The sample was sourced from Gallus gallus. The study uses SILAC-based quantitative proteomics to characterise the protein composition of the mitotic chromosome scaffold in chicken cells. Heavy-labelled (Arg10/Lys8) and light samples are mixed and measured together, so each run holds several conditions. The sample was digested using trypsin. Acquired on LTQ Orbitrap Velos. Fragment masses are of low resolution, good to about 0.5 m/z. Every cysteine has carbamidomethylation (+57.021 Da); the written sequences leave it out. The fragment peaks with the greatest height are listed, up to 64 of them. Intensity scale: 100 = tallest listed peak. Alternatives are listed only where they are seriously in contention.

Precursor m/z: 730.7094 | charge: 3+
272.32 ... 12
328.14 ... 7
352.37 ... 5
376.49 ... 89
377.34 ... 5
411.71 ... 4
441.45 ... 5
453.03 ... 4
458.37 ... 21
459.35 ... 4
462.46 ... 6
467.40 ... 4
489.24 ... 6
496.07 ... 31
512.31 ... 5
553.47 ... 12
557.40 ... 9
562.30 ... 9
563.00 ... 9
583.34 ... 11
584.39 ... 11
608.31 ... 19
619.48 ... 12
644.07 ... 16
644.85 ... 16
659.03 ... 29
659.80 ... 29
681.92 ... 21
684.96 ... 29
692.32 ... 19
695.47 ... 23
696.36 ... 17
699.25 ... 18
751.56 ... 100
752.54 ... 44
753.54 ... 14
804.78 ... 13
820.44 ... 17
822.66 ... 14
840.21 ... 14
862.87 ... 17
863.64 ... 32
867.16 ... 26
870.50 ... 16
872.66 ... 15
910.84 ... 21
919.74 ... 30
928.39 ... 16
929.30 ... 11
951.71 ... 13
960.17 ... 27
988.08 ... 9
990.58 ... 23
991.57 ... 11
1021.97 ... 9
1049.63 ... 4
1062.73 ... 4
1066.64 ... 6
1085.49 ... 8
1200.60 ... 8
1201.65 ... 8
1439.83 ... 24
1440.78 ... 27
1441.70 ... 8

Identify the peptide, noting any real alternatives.
VQNVAAESASQDPAAPPVSVPR, confident, 99%

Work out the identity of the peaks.
| m/z | ion |
|---|---|
| 272.32 | y2 +PR |
| 458.37 | y4 +SV |
| 557.40 | y5 +V |
| 328.14 | y6^2 +P |
| 751.56 | y7 +P |
| 376.49 | y7^2 |
| 822.66 | y8 +A |
| 411.71 | y8^2 |
| 990.58 | y10 +PA |
| 496.07 | y10^2 |
| 553.47 | y11^2 +D |
| 804.78 | y16^2 |
| 840.21 | y17^2 +A |
| 512.31 | b5 |
| 583.34 | b6 +A |
| 870.50 | b9 +ESA |
| 1085.49 | b11 +SQ |
| 1200.60 | b12 +D |
| 684.96 | b14^2 +PA |
| 1439.83 | b15 +A |
| 910.84 | b19^2 |
| 960.17 | b20^2 +V |
| 695.47 | b7-17 |
| 459.35 | y4 isotope |
| 752.54 | y7 isotope |
| 991.57 | y10 isotope |
| 1201.65 | b12 isotope |
| 1440.78 | b15 isotope |

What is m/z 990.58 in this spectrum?
m/z 990.58 is identified as y10, representing the last 10 residues (PAAPPVSVPR), charge 1+.

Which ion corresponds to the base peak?
The annotation at m/z 751.56 is y7, which stands for the last 7 residues (PPVSVPR), charge 1+.